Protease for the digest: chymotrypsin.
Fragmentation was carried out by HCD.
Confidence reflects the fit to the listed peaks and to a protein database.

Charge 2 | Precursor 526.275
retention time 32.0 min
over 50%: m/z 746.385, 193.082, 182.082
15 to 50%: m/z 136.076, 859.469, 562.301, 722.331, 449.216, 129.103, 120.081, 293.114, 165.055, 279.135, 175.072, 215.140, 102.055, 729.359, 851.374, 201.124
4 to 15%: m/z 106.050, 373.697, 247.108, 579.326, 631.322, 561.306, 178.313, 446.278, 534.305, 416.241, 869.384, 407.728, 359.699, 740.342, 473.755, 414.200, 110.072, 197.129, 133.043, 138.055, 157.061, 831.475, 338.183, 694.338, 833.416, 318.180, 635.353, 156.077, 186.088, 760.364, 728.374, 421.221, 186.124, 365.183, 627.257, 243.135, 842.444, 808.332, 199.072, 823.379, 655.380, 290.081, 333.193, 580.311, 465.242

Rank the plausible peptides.
1. FGKLDGQISS [0.99]

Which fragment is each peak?
b7	746.385
y2	193.082
b8	859.469
F immonium	120.081
y2-H2O	175.072
b7-NH3	729.359
y1	106.050
b7 2+	373.697
b5	561.306
b4	446.278
b9 2+	473.755
int(LDGQ)	414.200
a8	831.475
b7-H2O	728.374
b7-NH3 2+	365.183
b8-NH3	842.444
b3	333.193
b9-NH3 2+	465.242

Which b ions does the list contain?
b3, b4, b5, b7, b8 and b9.